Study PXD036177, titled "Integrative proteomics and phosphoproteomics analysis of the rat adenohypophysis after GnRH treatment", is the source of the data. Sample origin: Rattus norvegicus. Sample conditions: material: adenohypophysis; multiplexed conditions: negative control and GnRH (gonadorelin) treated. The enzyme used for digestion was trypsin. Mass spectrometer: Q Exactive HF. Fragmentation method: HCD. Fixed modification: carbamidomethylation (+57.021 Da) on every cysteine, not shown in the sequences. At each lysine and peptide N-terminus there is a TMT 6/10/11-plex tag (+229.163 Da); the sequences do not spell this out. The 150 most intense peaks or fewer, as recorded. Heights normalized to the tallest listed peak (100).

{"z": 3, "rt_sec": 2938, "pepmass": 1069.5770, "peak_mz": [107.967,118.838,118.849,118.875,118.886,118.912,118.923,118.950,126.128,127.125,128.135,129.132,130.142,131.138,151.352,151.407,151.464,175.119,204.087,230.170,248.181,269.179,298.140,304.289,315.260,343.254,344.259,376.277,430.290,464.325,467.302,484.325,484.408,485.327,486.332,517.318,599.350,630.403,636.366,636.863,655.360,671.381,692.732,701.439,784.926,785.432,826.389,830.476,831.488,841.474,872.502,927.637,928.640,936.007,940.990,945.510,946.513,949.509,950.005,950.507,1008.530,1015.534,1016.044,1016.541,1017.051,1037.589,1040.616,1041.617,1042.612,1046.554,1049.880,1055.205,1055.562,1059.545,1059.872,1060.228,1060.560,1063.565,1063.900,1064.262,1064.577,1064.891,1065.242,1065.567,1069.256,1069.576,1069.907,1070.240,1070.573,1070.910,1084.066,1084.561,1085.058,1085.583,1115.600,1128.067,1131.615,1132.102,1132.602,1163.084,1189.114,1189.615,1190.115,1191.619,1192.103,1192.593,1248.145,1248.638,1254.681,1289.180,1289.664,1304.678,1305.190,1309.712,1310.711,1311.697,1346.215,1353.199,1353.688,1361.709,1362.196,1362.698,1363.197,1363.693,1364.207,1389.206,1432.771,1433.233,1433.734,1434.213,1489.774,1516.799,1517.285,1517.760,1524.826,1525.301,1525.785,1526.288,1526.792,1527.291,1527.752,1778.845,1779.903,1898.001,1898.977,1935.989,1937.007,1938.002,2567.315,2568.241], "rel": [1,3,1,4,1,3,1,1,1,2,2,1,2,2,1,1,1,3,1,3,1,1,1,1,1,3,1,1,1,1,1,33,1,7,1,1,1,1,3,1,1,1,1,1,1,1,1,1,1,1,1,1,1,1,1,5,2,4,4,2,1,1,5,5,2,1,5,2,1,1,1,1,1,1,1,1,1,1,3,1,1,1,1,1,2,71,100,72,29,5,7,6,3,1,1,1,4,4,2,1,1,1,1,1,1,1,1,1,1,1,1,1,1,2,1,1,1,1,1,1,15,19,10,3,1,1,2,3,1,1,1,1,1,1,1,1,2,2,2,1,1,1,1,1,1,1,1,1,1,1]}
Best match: ISSLAEDAVRPAEISEPGDSAGLLDPVLR
Confidence in the match: high, 99%
Chemical formula: C136[13C]4H233N36[15N]O48 | Calculated mass: 3205.7033 Da | Mass error: +1.8 ppm | Explained intensity: 85% | Bonds covered: 19 of 28 | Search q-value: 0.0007 | Cleavage: one end was not made by the enzyme
Annotation: 175.12 -> y1, 484.33 -> y4, 599.35 -> y5, 1040.62 -> y10, 1309.71 -> y13, 655.36 -> y13++, 1525.79 -> y15, 1935.99 -> y19, 1046.55 -> y20++, 1131.62 -> y22++, 1189.11 -> y23++, 1289.18 -> y25++, 1389.21 -> y27++, 343.25 -> b1, 430.29 -> b2, 517.32 -> b3, 630.40 -> b4, 701.44 -> b5, 830.48 -> b6, 945.51 -> b7, 1115.60 -> b9, 636.37 -> b10++, 784.93 -> b13++, 841.47 -> b14++, 1898.00 -> b16, 949.51 -> b16++, 1084.07 -> b19++, 1163.08 -> b21++, 1191.62 -> b22++, 1248.15 -> b23++, 1304.68 -> b24++, 1362.20 -> b25++, 1516.80 -> b28++, 467.30 -> y4-NH3, 1254.68 -> b10-NH3, 940.99 -> b16-NH3++, 1353.20 -> b25-H2O++, 315.26 -> a1, 1063.57 -> prec-H2O+++, 1063.90 -> prec-NH3+++, 1069.58 -> prec+++, 298.14 -> PAE internal, 230.17 -> whole tag, 126.13 -> tag reporter, 127.13 -> tag reporter, 128.14 -> tag reporter, 129.13 -> tag reporter, 130.14 -> tag reporter, 131.14 -> tag reporter, 344.26 -> b1 M+1, 485.33 -> y4 M+1, 486.33 -> y4 M+2, 636.86 -> b10++ M+1, 785.43 -> b13++ M+1, 946.51 -> b7 M+1, 950.01 -> b16++ M+1, 950.51 -> b16++ M+2, 1041.62 -> y10 M+1, 1042.61 -> y10 M+2, 1069.91 -> prec+++ M+1, 1070.24 -> prec+++ M+2, 1070.57 -> prec+++ M+3, 1084.56 -> b19++ M+1, 1085.06 -> b19++ M+2, 1189.62 -> y23++ M+1, 1190.12 -> y23++ M+2, 1248.64 -> b23++ M+1, 1305.19 -> b24++ M+1, 1310.71 -> y13 M+1, 1353.69 -> b25-H2O++ M+1, 1362.70 -> b25++ M+1, 1363.20 -> b25++ M+2, 1363.69 -> b25++ M+3, 1526.79 -> y15 M+1, 1937.01 -> y19 M+1, 1938.00 -> y19 M+2